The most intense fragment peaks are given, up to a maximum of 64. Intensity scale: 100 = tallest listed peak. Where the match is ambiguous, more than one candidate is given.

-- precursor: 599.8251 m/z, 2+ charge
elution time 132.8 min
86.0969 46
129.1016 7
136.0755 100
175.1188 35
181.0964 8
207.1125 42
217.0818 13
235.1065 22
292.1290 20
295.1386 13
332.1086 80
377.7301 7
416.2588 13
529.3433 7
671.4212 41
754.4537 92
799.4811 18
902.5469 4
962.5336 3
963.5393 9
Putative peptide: TDDLPAAVAGIR - 0.90
Molecular formula: C51H87N15O18 | Calculated monoisotopic mass: 1197.6354 Da | Mass error: +0.2 ppm | Protein match: Shikimate 5-dehydrogenase (PP_3768, Q88GF6) | Species: Pseudomonas putida | Measured neutral mass: 1197.636 Da
Peaks accounted for:
ion	m/z
y1	175.1188
y4	416.2588
y8	754.4537
y8^2+	377.7301
b2	217.0818
b3	332.1086
L/I immonium	86.0969

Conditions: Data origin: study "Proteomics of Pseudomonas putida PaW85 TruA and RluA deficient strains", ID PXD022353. Source organism: Pseudomonas putida KT2440. Recorded for this sample: strain: PaW85 (KT2440 isogenic); material: whole cells; genotype: rluA deletion; medium: M9 glucose + casamino acids; time: mid-log phase. The sample was digested using trypsin. Mass spectrometer: LTQ Orbitrap XL.